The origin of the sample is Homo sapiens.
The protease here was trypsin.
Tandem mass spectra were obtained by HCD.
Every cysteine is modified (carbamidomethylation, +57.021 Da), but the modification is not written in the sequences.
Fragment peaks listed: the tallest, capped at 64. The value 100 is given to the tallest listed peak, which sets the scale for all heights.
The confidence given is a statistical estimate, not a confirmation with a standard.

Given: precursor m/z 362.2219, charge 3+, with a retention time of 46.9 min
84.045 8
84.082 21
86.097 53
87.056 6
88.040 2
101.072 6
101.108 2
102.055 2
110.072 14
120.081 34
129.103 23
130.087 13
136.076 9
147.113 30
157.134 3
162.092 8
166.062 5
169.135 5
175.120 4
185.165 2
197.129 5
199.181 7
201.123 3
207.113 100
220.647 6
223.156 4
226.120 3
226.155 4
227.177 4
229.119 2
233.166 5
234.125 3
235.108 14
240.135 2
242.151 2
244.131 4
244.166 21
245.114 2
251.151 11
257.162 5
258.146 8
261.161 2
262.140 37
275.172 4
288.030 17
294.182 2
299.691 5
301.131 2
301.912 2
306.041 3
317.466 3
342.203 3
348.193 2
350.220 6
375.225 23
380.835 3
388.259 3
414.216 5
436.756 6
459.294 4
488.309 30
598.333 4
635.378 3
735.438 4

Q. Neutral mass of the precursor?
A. 1083.644 Da. Working: subtract the proton mass 1.00728 from the m/z, then multiply by 3.

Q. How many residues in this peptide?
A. Number of residues: 9.

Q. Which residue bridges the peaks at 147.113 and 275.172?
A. gap=128.059; residue=glutamine (Q); residue mass=128.059

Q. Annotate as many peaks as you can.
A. {"147.113": "y1", "275.172": "y2", "388.259": "y3", "459.294": "y4", "735.438": "y6", "436.756": "y7 2+", "350.220": "b3", "129.103": "y1-H2O", "130.087": "y1-NH3", "257.162": "y2-H2O", "258.146": "y2-NH3", "185.165": "a2", "348.193": "internal YLA", "414.216": "internal LHY", "84.045": "immonium Q-NH3", "84.082": "immonium K-NH3", "86.097": "immonium L/I", "101.072": "immonium Q", "101.108": "immonium K", "110.072": "immonium H", "136.076": "immonium Y"}

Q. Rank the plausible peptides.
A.
1. VLHYLAIQK - 99%

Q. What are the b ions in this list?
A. b3.

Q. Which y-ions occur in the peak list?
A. y1, y2, y3, y4, y6 and y7.

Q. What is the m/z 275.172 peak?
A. The peak at m/z 275.172 is y2: the last 2 residues (QK), charge 1+.